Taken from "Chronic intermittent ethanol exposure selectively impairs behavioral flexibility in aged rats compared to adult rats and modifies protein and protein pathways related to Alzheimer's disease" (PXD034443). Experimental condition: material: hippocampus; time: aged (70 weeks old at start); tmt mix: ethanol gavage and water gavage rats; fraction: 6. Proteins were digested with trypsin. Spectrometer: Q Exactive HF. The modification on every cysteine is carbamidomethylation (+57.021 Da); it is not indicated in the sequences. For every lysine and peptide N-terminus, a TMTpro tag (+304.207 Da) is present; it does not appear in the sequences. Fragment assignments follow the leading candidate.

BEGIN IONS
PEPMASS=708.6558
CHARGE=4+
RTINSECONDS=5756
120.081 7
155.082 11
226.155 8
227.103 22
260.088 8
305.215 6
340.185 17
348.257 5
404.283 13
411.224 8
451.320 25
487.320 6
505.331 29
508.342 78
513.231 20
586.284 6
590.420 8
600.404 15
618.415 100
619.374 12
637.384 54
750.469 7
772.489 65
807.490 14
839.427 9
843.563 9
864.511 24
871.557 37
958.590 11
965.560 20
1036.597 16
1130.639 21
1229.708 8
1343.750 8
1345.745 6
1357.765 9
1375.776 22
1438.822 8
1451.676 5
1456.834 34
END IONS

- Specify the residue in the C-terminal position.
  K, that is, lysine.

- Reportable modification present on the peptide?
  The answer is no.

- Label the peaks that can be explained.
  y1 +K at 451.320, y2 +G at 508.342, y3 +E at 637.384, y4 +L at 750.469, y5 +G at 807.490, y6 +G at 864.511, y7 +T at 965.560, y8 +A at 1036.597, y11 +PEI at 1375.776, b1 +V at 404.283, b2 +T at 505.331, b3 +L at 618.415, b5 +PG at 772.489, b6 +V at 871.557, b7 +S at 958.590, b9 +GD at 1130.639, b10 +V at 1229.708, b11 +N at 1343.750, b12 +L at 1456.834, y3-H2O at 619.374, y11-H2O at 1357.765, b2-H2O at 487.320, b3-H2O at 600.404, b12-H2O at 1438.822, a3 at 590.420, a6 at 843.563, internal PG at 155.082, internal PE at 227.103, internal SGD at 260.088, internal LPE at 340.185, internal PEIA at 411.224, internal PGVSGD at 513.231, cleaved tag at 305.215

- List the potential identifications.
  VTLPGVSGDVNLPEIATGGLEGK
Reliability: 99%

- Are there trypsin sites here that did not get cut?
  None present.